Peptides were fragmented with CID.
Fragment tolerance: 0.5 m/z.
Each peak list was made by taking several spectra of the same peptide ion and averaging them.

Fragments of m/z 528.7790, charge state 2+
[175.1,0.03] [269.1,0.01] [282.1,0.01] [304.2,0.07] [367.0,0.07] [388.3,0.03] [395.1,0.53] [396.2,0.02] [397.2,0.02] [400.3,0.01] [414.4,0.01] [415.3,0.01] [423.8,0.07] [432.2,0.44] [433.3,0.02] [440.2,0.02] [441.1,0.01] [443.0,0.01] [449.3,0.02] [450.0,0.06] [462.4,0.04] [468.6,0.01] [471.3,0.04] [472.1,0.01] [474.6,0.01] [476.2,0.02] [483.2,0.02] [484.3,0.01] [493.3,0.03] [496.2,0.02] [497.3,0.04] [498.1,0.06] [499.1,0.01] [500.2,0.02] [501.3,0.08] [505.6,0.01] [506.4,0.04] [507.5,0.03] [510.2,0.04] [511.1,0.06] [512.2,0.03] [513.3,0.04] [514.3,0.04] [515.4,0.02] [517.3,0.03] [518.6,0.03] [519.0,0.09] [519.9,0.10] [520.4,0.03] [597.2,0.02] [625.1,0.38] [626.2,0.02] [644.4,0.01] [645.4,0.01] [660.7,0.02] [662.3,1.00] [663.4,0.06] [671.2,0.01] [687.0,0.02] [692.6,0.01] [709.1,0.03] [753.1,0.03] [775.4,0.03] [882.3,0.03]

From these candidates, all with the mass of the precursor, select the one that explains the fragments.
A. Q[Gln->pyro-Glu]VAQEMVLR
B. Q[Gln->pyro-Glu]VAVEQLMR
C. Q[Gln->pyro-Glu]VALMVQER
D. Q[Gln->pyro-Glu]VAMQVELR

Candidate C, Q[Gln->pyro-Glu]VALMVQER.

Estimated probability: 98%
Peak labels:
175.1  y1
304.2  y2
432.2  y3
662.3  y5
775.4  y6
388.3  y6(2+)
423.8  y7(2+)
395.1  b4
625.1  b6
882.3  b8
513.3  y4-H2O
519.9  p-H2O(2+)
396.2  b4 M+1
433.3  y3 M+1
626.2  b6 M+1
663.4  y5 M+1